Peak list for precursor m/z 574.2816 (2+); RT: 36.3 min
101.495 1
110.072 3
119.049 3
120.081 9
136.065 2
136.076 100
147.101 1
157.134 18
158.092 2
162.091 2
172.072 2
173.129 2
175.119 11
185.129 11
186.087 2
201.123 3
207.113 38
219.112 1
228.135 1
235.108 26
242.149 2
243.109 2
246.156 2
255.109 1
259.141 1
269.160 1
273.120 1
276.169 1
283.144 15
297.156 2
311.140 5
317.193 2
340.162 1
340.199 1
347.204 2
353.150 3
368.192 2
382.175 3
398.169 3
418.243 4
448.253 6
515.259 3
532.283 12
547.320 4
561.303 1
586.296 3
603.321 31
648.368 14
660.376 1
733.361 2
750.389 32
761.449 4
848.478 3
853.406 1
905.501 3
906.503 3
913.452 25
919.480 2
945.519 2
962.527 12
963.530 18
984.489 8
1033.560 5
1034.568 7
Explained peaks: imm. Y (136.076), a2 (207.113), y7 (750.389), y6 (603.321), b2 (235.108), y8 (913.452), int(YF-CO) (283.144), y5 (532.283), y1 (175.119), imm. F (120.081), y9 (984.489), int(YF) (311.140), y4 (418.243), b3 (398.169), int(AYF) (382.175), y5-NH3 (515.259), y6-NH3 (586.296), y1-NH3 (158.092), y3 (317.193), y7-NH3 (733.361), int(AN) (186.087), y2 (246.156), int(FA) (219.112)
Best candidate: YAYFANTAAR
Match confidence: 99%
Formula: C53H74N14O15
Calculated mass: 1146.5458 Da
Precursor mass error: +2.5 ppm
Bonds covered: 9 of 9
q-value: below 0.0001
Observed mass: 1146.549 Da
Residues the ladder does not order: none
Likely co-fragmented peptide: LAGGSITVTATR (2+), giving b2 (185.129), b3 (242.149), y2 (276.169), y3 (347.204), y4 (448.253), y5 (547.320), y6 (648.368), y7 (761.449), y8 (848.478), y9 (905.501), y10 (962.527), y11 (1033.560)

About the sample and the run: The specimen is from Chlamydomonas reinhardtii. Experimental condition: strain: 21gr (CC-1690, mt+); genotype: wild type; material: cilia. Protease for the digest: trypsin. Mass spectrometer: Q Exactive HF. Fragmentation method: HCD.